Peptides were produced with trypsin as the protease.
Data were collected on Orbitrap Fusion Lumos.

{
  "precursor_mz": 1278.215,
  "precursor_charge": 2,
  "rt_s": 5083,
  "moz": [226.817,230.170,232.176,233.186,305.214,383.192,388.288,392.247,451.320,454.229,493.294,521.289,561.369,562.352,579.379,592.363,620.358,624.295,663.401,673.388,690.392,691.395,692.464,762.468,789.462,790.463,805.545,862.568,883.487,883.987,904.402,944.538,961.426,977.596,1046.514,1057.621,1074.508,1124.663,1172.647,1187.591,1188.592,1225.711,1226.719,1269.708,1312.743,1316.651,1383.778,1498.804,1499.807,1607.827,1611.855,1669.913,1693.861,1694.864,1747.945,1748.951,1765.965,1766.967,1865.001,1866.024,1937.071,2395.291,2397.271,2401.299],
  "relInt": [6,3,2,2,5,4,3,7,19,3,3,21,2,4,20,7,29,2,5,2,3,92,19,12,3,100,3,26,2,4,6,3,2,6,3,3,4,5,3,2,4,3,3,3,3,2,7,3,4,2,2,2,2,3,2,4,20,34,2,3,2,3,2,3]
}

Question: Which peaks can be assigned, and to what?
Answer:
305.21,intact tag
383.19,internal PGID
392.25,b1
451.32,y1
454.23,internal PGIDA
493.29,a2
521.29,b2
561.37,y2-H2O
562.35,y2-NH3
579.38,y2
592.36,a3
620.36,b3
663.40,a4
673.39,b4-H2O
691.40,b4
692.46,y3
762.47,a5
790.46,b5
805.55,y4
862.57,y5
883.49,y14++
883.99,y14++ iso1
944.54,b7
977.60,y6
1057.62,b8
1124.66,y7
1172.65,b9
1225.71,y8
1226.72,y8 iso1
1269.71,p-NH3++
1312.74,y9
1383.78,y10
1498.80,y11
1499.81,y11 iso1
1693.86,b14
1694.86,b14 iso1
1747.95,y14-H2O
1748.95,y14-NH3
1765.97,y14
1766.97,y14 iso1

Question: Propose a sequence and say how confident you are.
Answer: [TMTpro]-SEVAVPGIDASTFDGIIQK[TMTpro], confident, 99%